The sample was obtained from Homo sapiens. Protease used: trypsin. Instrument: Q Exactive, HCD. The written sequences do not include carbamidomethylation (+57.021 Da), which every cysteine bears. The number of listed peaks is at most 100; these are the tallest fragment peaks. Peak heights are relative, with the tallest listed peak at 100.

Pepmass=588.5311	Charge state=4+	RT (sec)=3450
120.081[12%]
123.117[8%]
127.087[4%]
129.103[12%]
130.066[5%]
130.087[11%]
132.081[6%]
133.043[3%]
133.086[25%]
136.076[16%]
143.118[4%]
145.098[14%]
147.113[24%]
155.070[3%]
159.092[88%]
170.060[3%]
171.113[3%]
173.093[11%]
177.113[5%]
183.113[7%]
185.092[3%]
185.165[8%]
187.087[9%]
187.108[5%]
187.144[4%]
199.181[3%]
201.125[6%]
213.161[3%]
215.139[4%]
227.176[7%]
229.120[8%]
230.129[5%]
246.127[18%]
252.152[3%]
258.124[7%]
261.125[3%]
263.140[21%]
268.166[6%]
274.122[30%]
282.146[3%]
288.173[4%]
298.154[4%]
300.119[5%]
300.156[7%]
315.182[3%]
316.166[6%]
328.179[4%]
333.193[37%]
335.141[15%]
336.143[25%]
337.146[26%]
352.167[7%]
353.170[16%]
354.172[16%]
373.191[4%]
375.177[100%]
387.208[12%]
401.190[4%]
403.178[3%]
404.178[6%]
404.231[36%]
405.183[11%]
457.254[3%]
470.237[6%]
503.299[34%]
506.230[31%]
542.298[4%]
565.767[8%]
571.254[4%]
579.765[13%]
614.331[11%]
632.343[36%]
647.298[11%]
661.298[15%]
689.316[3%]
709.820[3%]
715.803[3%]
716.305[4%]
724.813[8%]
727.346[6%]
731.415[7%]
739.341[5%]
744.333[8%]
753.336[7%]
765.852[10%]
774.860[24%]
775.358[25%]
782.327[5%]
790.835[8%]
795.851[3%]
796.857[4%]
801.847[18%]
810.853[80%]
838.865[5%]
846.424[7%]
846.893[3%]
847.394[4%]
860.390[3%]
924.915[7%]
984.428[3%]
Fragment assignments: y1 +K at 147.113 | y2 +W at 333.193 | y3 +A at 404.231 | y4 +V at 503.299 | y4 2+ at 252.152 | y5 +E at 632.343 | y6 +V at 731.415 | y13 2+ at 790.835 | b2 +AT at 173.093 | y1-H2O at 129.103 | y1-NH3 at 130.087 | y2-H2O at 315.182 | y2-NH3 at 316.166 | y3-NH3 at 387.208 | y5-H2O at 614.331 | y13-NH3 2+ at 782.327 | y14-NH3 2+ at 838.865 | b3-H2O at 268.166 | a2 at 145.098 | internal-EVA-H2O at 282.146 | internal-PSD at 300.119 | internal-EVA at 300.156 | internal-LVC at 373.191 | imm(F) at 120.081 | imm(C(cam)) at 133.043 | imm(Y) at 136.076 | imm(W) at 159.092
Candidate sequences: {"ATLVCLISDFYPSDVEVAWK + a calcium ion in place of two protons (+37.947 Da) (site open)": "40%"}
Observed mass: 2350.095 Da